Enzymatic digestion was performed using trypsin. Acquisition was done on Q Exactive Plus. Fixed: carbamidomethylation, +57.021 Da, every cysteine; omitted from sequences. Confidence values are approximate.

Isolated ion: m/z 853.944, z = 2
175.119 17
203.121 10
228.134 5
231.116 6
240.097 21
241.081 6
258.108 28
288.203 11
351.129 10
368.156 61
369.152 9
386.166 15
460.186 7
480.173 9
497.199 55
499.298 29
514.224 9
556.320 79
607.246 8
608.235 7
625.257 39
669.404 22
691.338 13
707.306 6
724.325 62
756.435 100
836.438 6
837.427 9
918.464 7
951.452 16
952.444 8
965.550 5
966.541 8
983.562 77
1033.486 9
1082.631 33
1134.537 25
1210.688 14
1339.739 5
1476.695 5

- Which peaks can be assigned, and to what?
  175.119 [y1], 499.298 [y4], 556.320 [y5], 669.404 [y6], 756.435 [y7], 983.562 [y9], 1082.631 [y10], 1210.688 [y11], 1339.739 [y12], 240.097 [b2], 368.156 [b3], 497.199 [b4], 625.257 [b5], 724.325 [b6], 951.452 [b8], 965.550 [y9-18], 966.541 [y9-17], 351.129 [b3-17], 480.173 [b4-17], 607.246 [b5-18], 608.235 [b5-17], 1134.537 [b10-17], 228.134 [int(QV)], 258.108 [int(QE)], 386.166 [int(QQE)], 514.224 [int(QQEQ)]

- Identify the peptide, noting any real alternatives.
  (-17.03)-QQQEQVQVSLGPQVR
Estimated confidence: high, 99%

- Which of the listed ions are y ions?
  y1, y4, y5, y6, y7, y9, y10, y11 and y12.

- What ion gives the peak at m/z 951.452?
  That peak, m/z 951.452, is b8: the first 8 residues (QQQEQVQV), charge 1+.